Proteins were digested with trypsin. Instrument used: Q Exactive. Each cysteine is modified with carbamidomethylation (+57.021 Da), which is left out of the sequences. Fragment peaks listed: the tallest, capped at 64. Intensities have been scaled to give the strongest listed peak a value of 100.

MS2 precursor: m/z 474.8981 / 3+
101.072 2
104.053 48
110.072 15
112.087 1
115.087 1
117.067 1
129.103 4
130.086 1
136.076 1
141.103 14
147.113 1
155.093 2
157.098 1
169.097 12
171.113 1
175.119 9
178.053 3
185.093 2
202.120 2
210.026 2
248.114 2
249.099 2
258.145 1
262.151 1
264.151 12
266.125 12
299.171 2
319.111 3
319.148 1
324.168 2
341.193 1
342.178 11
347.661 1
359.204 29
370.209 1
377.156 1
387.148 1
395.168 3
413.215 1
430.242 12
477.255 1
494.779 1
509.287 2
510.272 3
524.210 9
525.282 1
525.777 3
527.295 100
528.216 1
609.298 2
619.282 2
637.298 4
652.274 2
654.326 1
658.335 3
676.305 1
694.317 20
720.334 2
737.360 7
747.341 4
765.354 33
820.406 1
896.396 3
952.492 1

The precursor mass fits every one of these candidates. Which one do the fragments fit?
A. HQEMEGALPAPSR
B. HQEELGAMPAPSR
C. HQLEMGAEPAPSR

Best fit: B
b and y ion matches: 9 for A, 16 for B and 8 for C.

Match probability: 99%
Peak annotations:
m/z 101.072: imm Q
m/z 104.053: imm M
m/z 110.072: imm H
m/z 112.087: imm R-NH3
m/z 141.103: int PA-CO
m/z 157.098: int PS-CO
m/z 169.097: int PA
m/z 171.113: int LG
m/z 175.119: y1+
m/z 185.093: int PS
m/z 248.114: b2-H2O+
m/z 249.099: b2-NH3+
m/z 262.151: y2+
m/z 264.151: y5++
m/z 266.125: b2+
m/z 319.148: b5++
m/z 341.193: y3-H2O+
m/z 342.178: y3-NH3+
m/z 347.661: b6++
m/z 359.204: y3+
m/z 377.156: b3-H2O+
m/z 395.168: b3+
m/z 413.215: y4-NH3+
m/z 430.242: y4+
m/z 509.287: y5-H2O+
m/z 510.272: y5-NH3+
m/z 524.210: b4+
m/z 527.295: y5+
m/z 609.298: a5+
m/z 619.282: b5-H2O+
m/z 637.298: b5+
m/z 658.335: y6+
m/z 676.305: b6-H2O+
m/z 694.317: b6+
m/z 737.360: a7+
m/z 747.341: b7-H2O+
m/z 765.354: b7+
m/z 896.396: b8+